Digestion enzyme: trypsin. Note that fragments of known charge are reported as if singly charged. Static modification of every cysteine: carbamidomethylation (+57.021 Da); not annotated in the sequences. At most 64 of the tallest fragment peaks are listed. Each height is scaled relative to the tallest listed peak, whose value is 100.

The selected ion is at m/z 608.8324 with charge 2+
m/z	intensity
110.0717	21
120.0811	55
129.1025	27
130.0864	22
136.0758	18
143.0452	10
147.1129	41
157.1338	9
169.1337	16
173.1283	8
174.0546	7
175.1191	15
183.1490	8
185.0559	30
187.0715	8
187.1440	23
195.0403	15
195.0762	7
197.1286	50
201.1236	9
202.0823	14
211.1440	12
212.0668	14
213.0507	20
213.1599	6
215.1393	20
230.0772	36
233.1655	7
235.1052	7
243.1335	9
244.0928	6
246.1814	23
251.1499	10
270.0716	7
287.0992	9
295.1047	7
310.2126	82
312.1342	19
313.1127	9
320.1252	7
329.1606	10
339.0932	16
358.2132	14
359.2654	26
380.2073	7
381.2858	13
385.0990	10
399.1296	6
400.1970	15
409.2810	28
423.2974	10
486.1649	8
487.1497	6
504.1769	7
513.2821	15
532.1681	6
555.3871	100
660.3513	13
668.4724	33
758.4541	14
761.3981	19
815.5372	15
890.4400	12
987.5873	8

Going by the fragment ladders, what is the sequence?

Neutral mass 1215.650 Da (precursor m/z 608.8324, 2+).

y series read C-terminus first; origin at water plus a proton (19.018):
y1 147.1129: +128.0951 = K
y2 246.1814: +99.0685 = V
y3 359.2654: +113.0840 = L/I
y5 555.3871: +196.1217 = perhaps P + V (order unknown)
y6 668.4724: +113.0853 = L/I
y7 815.5372: +147.0648 = F
y9 987.5873: +172.0501 = perhaps D + G (order unknown)
The last y ion falls 229.07 short of MH+, which corresponds to perhaps D + N (order unknown)

b series read N-terminus first; origin at a proton (1.007):
b2 230.0772: +229.0699 = perhaps D + N (order unknown)
b3 287.0992: +57.0220 = G

Between the cleavages of b 287.0992 and y 815.5372, by the precursor mass: 115.03 = D

Partial sequence: (229.0699 Da)GDFL(196.1217 Da)LVK. L stands for leucine or isoleucine, which have the same mass.

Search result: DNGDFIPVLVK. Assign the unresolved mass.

229.0699: DN, 229.070 by calculation
196.1217: PV, 196.121 by calculation
The whole peptide comes to 1215.650 Da, against 1215.650 measured.

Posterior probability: 0.99
Assigned peaks: 120.0811 = immonium F; 129.1025 = y1-18; 130.0864 = y1-17; 147.1129 = y1; 202.0823 = a2; 212.0668 = b2-18; 213.0507 = b2-17; 230.0772 = b2; 246.1814 = y2; 270.0716 = b3-17; 287.0992 = b3; 310.2126 = IPV internal; 320.1252 = GDF internal; 358.2132 = FIP internal; 359.2654 = y3; 385.0990 = b4-17; 409.2810 = PVLV internal; 423.2974 = IPVL internal; 532.1681 = b5-17; 555.3871 = y5; 668.4724 = y6; 815.5372 = y7; 987.5873 = y9